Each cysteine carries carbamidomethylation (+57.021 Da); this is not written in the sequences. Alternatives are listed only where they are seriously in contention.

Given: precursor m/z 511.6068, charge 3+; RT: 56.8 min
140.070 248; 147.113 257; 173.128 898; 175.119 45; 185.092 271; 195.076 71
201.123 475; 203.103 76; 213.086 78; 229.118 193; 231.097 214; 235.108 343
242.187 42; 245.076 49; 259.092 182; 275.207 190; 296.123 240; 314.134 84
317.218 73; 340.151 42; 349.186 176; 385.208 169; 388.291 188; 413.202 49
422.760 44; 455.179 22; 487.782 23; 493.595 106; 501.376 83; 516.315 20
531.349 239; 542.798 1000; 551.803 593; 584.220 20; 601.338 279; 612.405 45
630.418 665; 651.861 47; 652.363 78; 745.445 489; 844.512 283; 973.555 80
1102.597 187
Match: ETTVEEIN(+0.98)EIVKK, probability 90%
Modifications: deamidation on N8
Chemical formula: C66H113N15O26
Error: +0.3 ppm
Share of listed intensity explained: 39%
Bonds covered: 7 of 12
Fragment matches:
140.070 248 "unknown"; 147.113 257 "y1"; 173.128 898 "unknown"; 175.119 45 "unknown"; 185.092 271 "unknown"; 195.076 71 "unknown"
201.123 475 "unknown"; 203.103 76 "a2"; 213.086 78 "b2-H2O"; 229.118 193 "unknown"; 231.097 214 "b2"; 235.108 343 "unknown"
242.187 42 "unknown"; 245.076 49 "unknown"; 259.092 182 "unknown"; 275.207 190 "y2"; 296.123 240 "unknown"; 314.134 84 "b3-H2O"
317.218 73 "unknown"; 340.151 42 "unknown"; 349.186 176 "unknown"; 385.208 169 "unknown"; 388.291 188 "unknown"; 413.202 49 "b4-H2O"
422.760 44 "y7++"; 455.179 22 "unknown"; 487.782 23 "unknown"; 493.595 106 "unknown"; 501.376 83 "unknown"; 516.315 20 "unknown"
531.349 239 "unknown"; 542.798 1000 "y9-H2O++"; 551.803 593 "y9++"; 584.220 20 "unknown"; 601.338 279 "y10++"; 612.405 45 "unknown"
630.418 665 "unknown"; 651.861 47 "y11++"; 652.363 78 "unknown"; 745.445 489 "unknown"; 844.512 283 "y7"; 973.555 80 "y8"
1102.597 187 "y9"

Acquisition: Conditions of this sample: extract: SP3 protein extraction, tryptic peptides. The protease used was trypsin. Source instrument: Q Exactive.